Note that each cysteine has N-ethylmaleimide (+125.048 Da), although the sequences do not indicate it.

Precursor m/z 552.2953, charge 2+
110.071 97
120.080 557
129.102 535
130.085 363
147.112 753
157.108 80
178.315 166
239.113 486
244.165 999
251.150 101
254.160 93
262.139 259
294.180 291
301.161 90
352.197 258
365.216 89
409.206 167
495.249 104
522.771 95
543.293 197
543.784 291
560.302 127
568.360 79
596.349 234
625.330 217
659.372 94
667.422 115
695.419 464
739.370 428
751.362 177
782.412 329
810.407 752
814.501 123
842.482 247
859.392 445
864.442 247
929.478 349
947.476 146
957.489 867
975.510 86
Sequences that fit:
1. RPELENAFK [0.99]
PTMs: none | Molecular formula: C49H78N14O15 | Precursor mass error: -1.0 ppm | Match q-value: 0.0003 | Precursor neutral mass: 1102.576 Da | Order taken from the database: E3-E5
Annotation:
110.071 97 ?
120.080 557 imm(F)
129.102 535 y1-H2O
130.085 363 y1-NH3
147.112 753 y1
157.108 80 ?
178.315 166 ?
239.113 486 ?
244.165 999 ?
251.150 101 ?
254.160 93 b2
262.139 259 ?
294.180 291 y2
301.161 90 ?
352.197 258 ?
365.216 89 y3
409.206 167 ?
495.249 104 ?
522.771 95 ?
543.293 197 precursor-H2O++
543.784 291 precursor-NH3++
560.302 127 ?
568.360 79 ?
596.349 234 ?
625.330 217 b5
659.372 94 ?
667.422 115 ?
695.419 464 ?
739.370 428 b6
751.362 177 ?
782.412 329 a7
810.407 752 b7
814.501 123 ?
842.482 247 ?
859.392 445 ?
864.442 247 ?
929.478 349 y8-H2O
947.476 146 y8
957.489 867 ?
975.510 86 ?
Probably co-isolated: THLSFSADPK/2 at m/z 551.78, with b2 239.113, y2 244.165, b3 352.197, y7 751.362, b8 859.392, y8 864.442

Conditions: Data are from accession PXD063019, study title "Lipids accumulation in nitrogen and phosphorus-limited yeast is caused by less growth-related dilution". Species listed for the study: Yarrowia lipolytica and Rhodotorula toruloides. Sample details: strain: IFO0880; material: cells; method: label-free data-dependent acquisition, Orbitrap Fusion Lumos. Digestion: trypsin. Precursor fragmentation: HCD.